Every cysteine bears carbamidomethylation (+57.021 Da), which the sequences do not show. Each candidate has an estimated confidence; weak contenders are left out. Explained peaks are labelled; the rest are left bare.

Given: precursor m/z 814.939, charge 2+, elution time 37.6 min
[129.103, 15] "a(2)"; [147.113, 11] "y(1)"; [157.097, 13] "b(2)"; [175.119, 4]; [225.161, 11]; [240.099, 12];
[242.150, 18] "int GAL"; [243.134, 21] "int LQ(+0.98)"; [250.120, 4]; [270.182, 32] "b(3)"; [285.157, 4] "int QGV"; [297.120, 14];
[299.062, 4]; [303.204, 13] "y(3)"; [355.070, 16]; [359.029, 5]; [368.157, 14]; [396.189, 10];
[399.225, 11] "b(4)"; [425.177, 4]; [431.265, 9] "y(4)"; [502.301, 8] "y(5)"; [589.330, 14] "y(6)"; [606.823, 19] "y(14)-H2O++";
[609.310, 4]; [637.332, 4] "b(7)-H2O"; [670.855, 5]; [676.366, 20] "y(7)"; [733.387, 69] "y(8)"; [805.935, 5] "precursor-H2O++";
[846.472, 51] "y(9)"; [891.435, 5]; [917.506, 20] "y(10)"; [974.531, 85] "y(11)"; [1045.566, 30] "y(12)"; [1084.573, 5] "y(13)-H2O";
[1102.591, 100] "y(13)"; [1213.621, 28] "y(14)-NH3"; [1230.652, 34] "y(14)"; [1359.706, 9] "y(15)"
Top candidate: GVLQ(+0.98)QGAGALGSSAQGVK (very high, 99%)
Theoretical neutral mass: 1627.8529 Da
Source protein: Palmitoyltransferase ZDHHC11 (ZDHHC11, Q9H8X9)
Residues: 297-314
Taxon: Homo sapiens
Precursor neutral mass: 1627.863 Da
Order taken from the database: G1-V2, G16-V17

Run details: The biological source of the sample is Homo sapiens. Proteins were proteolysed with trypsin. These are HCD spectra.